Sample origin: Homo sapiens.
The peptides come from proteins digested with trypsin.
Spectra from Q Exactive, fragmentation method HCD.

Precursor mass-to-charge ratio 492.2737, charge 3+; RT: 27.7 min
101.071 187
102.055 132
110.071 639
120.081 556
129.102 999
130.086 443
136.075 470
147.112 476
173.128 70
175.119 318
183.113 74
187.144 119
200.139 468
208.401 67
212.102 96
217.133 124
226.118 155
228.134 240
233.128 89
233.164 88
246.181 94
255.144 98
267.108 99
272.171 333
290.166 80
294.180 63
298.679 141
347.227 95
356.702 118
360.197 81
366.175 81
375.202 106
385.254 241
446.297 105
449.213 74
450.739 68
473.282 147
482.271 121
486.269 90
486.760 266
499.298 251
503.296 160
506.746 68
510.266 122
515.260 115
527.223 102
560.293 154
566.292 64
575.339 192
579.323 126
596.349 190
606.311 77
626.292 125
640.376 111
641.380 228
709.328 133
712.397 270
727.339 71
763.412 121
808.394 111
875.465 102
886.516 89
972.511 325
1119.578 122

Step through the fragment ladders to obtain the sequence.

The neutral mass is 1473.799 Da for the 3+ precursor at m/z 492.2737.

Series: y; read from: C-terminus; start: water plus a proton (19.018):
y1 147.112: +128.094 = K
y2 246.181: +99.069 = V
y3 347.227: +101.046 = T
y4 446.297: +99.070 = V
y5 575.339: +129.042 = E
y6 712.397: +137.058 = H
y7 875.465: +163.068 = Y
y8 972.511: +97.046 = P
y9 1119.578: +147.067 = F
Last y ion to MH+: 355.23 = an unresolved gap

Reading the b ions from the N-terminus, with a proton (1.007) as the start:
b? 503.296: +502.289 = an unresolved gap
b? 763.412: +260.116 = a mass that would fit L/I + M(+15.99), or P + Y

Reading, N- to C-terminus: (355.23 Da)FPYHEVTVK (unresolved stretches are given as masses).

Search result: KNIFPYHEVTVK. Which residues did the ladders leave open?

- KNI: calculated 355.222, observed 355.23
Total: 1473.798 Da calculated, 1473.799 Da from the precursor.

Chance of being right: 99%
Identified fragments: 147.112 (y1), 246.181 (y2), 347.227 (y3), 446.297 (y4), 575.339 (y5), 712.397 (y6), 356.702 (y6++), 875.465 (y7), 972.511 (y8), 486.760 (y8++), 1119.578 (y9), 560.293 (y9++), 503.296 (b4), 763.412 (b6), 450.739 (b7++), 515.260 (b8++), 129.102 (y1-H2O), 130.086 (y1-NH3), 226.118 (b2-NH3), 506.746 (b8-NH3++), 606.311 (b10-H2O++), 486.269 (precursor-H2O+++), 200.139 (internal-NI-CO), 228.134 (internal-NI), 267.108 (internal-HE), 366.175 (internal-HEV), 375.202 (internal-NIF), 527.223 (internal-PYHE), 626.292 (internal-PYHEV), 727.339 (internal-PYHEVT), 102.055 (immonium E), 110.071 (immonium H), 120.081 (immonium F), 136.075 (immonium Y)